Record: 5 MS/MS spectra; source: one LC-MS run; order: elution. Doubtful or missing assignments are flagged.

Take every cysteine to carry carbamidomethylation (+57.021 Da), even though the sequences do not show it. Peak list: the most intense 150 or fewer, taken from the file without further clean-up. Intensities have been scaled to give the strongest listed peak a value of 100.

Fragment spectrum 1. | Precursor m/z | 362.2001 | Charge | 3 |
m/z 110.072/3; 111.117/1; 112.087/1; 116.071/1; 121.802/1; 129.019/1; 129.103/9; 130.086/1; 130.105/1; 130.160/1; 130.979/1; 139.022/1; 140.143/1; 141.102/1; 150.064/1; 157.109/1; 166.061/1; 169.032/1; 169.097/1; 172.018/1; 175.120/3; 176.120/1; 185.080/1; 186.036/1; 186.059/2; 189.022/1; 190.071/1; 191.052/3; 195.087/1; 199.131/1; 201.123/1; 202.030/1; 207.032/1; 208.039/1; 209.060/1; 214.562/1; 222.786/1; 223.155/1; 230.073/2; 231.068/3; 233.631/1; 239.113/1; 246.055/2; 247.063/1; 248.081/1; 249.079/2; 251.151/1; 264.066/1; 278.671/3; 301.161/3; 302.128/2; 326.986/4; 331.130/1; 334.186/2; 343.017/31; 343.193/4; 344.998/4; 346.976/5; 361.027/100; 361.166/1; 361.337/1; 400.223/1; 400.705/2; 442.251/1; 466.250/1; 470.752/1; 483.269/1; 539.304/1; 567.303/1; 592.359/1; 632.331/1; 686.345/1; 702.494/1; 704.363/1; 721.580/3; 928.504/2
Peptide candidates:
  RWWRPQR - probable
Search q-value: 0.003
Neutral mass: 1083.578 Da
Stretches of unproven order: P5-Q6
Labelled peaks:
343.193	b2
278.671	y4^2+
175.120	y1
928.504	y6
334.186	b4-18^2+
539.304	y4-17
112.087	imm(R-17)
400.223	y3
157.109	y1-18

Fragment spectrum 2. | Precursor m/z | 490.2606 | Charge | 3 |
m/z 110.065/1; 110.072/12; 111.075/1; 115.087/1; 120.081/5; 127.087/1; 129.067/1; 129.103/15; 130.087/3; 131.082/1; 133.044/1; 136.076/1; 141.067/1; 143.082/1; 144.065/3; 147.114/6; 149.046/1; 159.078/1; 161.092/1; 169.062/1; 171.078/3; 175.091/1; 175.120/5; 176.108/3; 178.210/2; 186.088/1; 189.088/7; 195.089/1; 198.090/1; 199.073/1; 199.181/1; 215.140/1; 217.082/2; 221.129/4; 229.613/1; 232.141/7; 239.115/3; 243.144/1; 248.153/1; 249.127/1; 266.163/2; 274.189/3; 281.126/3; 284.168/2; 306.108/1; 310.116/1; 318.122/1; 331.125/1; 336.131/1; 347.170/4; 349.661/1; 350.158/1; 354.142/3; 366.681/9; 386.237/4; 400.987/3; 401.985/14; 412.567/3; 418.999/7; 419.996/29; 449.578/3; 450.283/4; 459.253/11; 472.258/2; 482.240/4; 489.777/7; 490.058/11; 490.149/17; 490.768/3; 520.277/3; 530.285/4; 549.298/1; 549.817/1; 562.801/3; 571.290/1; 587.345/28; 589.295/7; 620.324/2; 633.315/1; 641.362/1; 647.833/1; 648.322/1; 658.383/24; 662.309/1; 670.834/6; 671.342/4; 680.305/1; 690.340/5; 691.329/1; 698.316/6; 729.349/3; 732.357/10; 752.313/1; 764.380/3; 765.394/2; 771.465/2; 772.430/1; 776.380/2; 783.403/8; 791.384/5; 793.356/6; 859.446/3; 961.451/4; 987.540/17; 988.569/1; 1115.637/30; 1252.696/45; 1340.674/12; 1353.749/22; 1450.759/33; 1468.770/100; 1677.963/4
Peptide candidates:
  DTHKSEIAHRFK - secure
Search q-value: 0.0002
Neutral mass: 1467.760 Da
Stretches of unproven order: S5-E6, R10-F11
Labelled peaks:
1468.770	precursor
1252.696	y10
1115.637	y9
587.345	y4
658.383	y5
1353.749	y11
987.540	y8
129.103	y1-18
110.072	imm(H)
189.088	a2
698.316	b6
147.114	y1
120.081	imm(F)
386.237	y6^2+
450.283	y3
482.240	b4
354.142	b3
130.087	y1-17
217.082	b2
771.465	y6
680.305	b6-18
549.817	y9-17^2+
336.131	b3-18
641.362	y5-17
349.661	b6^2+
199.073	b2-18
111.075	imm(H) iso1

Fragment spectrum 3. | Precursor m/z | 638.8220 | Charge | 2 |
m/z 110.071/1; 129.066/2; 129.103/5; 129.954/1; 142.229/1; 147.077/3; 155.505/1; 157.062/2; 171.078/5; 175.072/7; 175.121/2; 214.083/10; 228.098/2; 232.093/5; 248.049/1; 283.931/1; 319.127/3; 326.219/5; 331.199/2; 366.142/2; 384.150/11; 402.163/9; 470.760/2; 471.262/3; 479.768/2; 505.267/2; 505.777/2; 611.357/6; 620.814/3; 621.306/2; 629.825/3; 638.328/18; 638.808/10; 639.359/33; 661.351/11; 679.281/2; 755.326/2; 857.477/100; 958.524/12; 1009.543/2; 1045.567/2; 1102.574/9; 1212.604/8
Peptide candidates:
  SSGSTPVTAASSPK - probable
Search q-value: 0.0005
Neutral mass: 1275.629 Da
Stretches of unproven order: P6-V7, T8-S11, S12-K14
Labelled peaks:
857.477	y9
958.524	y10
661.351	y7
214.083	b3-18
402.163	b5-18
1102.574	y12
175.072	b2
129.103	y1-18
232.093	b3
147.077	a2
471.262	y5-18
629.825	precursor-18^2+
319.127	b4
479.768	y10^2+
157.062	b2-18
470.760	y10-18^2+
1045.567	y11
331.199	y3

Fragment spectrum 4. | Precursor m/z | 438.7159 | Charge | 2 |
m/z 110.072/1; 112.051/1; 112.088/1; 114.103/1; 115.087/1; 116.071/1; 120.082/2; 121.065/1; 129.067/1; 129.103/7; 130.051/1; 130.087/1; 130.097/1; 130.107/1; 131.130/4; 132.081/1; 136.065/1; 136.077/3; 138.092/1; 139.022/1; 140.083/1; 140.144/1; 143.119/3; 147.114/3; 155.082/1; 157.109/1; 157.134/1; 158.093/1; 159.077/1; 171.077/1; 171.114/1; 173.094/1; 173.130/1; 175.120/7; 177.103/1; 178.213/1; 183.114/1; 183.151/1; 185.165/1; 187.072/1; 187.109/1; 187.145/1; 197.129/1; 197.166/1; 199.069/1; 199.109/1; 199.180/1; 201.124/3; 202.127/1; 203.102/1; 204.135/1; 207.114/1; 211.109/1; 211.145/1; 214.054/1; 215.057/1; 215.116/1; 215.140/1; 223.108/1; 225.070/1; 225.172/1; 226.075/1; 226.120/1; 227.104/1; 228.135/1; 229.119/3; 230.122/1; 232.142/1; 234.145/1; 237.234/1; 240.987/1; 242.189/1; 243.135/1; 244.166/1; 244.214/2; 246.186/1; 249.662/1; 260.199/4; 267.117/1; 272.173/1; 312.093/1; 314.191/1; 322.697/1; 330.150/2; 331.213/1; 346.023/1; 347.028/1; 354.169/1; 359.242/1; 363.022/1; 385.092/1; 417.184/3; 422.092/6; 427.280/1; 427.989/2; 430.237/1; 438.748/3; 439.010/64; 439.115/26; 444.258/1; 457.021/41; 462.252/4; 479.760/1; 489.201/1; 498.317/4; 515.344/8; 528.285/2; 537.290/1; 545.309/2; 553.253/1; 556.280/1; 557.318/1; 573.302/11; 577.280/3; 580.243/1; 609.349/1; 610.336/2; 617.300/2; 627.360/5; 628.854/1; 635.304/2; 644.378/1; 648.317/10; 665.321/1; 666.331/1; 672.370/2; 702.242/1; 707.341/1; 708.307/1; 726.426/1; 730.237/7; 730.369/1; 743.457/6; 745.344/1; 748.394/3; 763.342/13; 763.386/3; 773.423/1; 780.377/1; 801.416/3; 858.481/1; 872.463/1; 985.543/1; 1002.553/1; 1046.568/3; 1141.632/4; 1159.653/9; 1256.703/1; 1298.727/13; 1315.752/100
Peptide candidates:
  IDADMVGR - probable
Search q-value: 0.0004
Neutral mass: 875.417 Da
Stretches of unproven order: none
Labelled peaks:
763.342	y7
648.317	y6
175.120	y1
462.252	y4
201.124	a2
229.119	b2
577.280	y5
331.213	y3
112.088	imm(R-17)
157.109	y1-18
232.142	y2
158.093	y1-17
230.122	b2 iso1
202.127	a2 iso1
211.109	b2-18
215.116	y2-17

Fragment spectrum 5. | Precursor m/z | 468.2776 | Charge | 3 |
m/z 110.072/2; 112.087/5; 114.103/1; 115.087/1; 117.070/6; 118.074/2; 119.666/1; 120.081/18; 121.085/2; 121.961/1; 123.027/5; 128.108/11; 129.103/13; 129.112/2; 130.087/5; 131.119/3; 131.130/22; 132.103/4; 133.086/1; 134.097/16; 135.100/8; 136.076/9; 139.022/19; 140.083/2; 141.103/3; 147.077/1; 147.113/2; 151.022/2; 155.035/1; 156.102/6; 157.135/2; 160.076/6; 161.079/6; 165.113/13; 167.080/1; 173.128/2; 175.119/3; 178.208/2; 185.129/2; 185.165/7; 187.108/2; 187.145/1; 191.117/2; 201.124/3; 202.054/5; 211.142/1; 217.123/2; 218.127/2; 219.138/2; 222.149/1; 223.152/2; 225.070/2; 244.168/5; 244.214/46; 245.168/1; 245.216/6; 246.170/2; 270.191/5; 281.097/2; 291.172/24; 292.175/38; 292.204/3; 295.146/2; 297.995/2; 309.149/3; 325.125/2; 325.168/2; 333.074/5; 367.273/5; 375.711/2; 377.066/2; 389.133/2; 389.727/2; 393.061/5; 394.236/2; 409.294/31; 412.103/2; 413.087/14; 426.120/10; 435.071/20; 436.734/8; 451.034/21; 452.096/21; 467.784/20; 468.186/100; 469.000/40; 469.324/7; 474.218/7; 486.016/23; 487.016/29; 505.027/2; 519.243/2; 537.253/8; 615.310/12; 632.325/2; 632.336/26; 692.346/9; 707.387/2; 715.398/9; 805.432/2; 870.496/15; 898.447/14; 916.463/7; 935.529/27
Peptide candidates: none found
Neutral mass: 1401.811 Da

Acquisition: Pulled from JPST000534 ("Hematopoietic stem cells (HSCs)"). The sample was obtained from Mus musculus. The study separates dormant and active mouse hematopoietic stem cells using a G0 marker and examines how basal cytoplasmic calcium regulates dormancy. Proteomic runs of hematopoietic stem cells were acquired. Proteins were cut into peptides with trypsin. For these measurements the instrument was Orbitrap Fusion Lumos.